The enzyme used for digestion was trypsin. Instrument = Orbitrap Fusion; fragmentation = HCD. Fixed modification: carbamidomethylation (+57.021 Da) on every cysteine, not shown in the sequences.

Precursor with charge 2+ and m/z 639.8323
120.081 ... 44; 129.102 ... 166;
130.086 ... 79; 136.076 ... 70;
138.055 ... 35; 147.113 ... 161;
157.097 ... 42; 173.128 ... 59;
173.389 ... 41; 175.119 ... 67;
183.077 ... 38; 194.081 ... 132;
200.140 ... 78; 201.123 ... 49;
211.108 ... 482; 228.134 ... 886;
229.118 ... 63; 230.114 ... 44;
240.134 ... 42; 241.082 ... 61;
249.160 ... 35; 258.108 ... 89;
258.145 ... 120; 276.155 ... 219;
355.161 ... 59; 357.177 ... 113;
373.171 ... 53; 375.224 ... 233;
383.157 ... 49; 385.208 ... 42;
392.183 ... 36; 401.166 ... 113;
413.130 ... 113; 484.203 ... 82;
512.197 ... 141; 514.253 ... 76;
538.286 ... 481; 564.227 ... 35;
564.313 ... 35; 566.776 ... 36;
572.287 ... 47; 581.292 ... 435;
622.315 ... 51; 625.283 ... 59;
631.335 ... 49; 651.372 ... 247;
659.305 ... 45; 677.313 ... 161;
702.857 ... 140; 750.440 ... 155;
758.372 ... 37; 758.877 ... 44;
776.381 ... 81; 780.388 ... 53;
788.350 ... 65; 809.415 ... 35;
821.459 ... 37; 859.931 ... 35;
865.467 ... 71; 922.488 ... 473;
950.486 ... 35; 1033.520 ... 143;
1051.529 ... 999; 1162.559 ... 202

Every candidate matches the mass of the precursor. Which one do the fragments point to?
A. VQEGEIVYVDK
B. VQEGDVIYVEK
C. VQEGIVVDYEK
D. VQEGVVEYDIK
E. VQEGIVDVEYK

B
The number of matched b and y ions is 6 for A, 11 for B, 7 for C, 8 for D and 7 for E.

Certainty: firm, 99%
Interpreted peaks: y1-H2O at 129.102; y1-NH3 at 130.086; Imm-Y at 136.076; y1 at 147.113; a2 at 200.140; internal VE-CO at 201.123; b2-NH3 at 211.108; b2 at 228.134; internal VE at 229.118; internal QE-CO at 230.114; internal QE at 258.108; y2-H2O at 258.145; y2 at 276.155; b3 at 357.177; y3 at 375.224; internal GDVI at 385.208; internal YVE at 392.183; internal EGDV at 401.166; b5-NH3 at 512.197; y4 at 538.286; y10-H2O^2 at 581.292; y5 at 651.372; y6 at 750.440; y7 at 865.467; y8 at 922.488; y9-H2O at 1033.520; y9 at 1051.529; y10-NH3 at 1162.559